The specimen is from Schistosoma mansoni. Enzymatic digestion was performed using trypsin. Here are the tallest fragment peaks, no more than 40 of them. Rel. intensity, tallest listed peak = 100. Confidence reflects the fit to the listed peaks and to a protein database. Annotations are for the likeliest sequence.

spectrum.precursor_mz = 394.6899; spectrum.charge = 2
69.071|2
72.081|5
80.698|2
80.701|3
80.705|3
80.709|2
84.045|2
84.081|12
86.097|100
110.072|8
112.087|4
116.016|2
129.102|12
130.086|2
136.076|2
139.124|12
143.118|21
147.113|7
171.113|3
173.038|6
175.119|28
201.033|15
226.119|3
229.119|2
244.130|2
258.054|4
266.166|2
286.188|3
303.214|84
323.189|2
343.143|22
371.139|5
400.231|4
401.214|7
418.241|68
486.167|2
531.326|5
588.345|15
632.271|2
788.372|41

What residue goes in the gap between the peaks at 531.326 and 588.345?
The gap amounts to 57.019; the matching residue is glycine (G) at residue mass 57.021.

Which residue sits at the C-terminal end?
Residue: arginine (R).

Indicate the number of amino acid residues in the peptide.
Peptide length = 7 residues.

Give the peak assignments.
86.10: L/I immonium
303.21: y2
418.24: y3
788.37: precursor
175.12: y1
343.14: a4
143.12: GI-28 internal
201.03: b2
588.35: y5
84.08: K-17 immonium
401.21: y3-17
173.04: a2
371.14: b4
531.33: y4
258.05: b3
400.23: y3-18
112.09: R-17 immonium
171.11: GI internal
286.19: y2-17
244.13: DK internal
229.12: ID internal
266.17: y4^2+
116.02: a1
486.17: b5
323.19: y6^2+

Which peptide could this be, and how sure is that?
1) C(+39.99)GGIDKR (prob. 0.90)